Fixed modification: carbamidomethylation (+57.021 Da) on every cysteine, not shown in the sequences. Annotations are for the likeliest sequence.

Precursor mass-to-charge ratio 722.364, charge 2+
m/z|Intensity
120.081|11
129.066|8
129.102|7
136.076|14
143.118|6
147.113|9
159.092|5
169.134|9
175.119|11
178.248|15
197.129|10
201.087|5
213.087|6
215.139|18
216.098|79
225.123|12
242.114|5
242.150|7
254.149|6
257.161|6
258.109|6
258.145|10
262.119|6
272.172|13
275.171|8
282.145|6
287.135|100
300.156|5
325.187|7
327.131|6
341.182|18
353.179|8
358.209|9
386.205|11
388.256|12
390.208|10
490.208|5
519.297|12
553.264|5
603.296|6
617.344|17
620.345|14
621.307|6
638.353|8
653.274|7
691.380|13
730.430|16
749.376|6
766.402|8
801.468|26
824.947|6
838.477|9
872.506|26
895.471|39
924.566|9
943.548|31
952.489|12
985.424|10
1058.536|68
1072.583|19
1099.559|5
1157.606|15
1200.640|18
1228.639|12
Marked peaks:
147.113 y1
275.171 y2
388.256 y3
519.297 y4
620.345 y5
691.380 y6
895.471 y8
1058.536 y9
1157.606 y10
1228.639 y11
216.098 b2
287.135 b3
386.205 b4
129.102 y1-H2O
257.161 y2-H2O
258.145 y2-NH3
358.209 a4
242.150 internal LQ
120.081 imm(F)
136.076 imm(Y)
Possible sequences:
  TNAVYGFATMLQK, 0.90
PTMs: none | Molecular formula: C65H102N16O19S | Monoisotopic mass: 1442.7228 Da | Explained intensity: 50% | Backbone bonds with an ion: 10 of 12 | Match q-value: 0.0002 | Stretches of unproven order: T1-N2, G6-F7
Likely also present: ELGAEAAAITMLPR, charge 2, m/z 721.89; its peaks: y1 175.119, y2 272.172, b3 300.156, y5 617.344, y6 730.430, y7 801.468, y8 872.506, y10 1072.583, y12 1200.640

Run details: Species: Moorella thermoacetica ATCC 39073. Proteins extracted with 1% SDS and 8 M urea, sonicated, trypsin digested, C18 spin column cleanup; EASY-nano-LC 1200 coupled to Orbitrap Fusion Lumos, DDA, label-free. Sample details: strain: ATCC 39073. The protease here was trypsin. Run on Orbitrap Fusion Lumos, fragmented with HCD.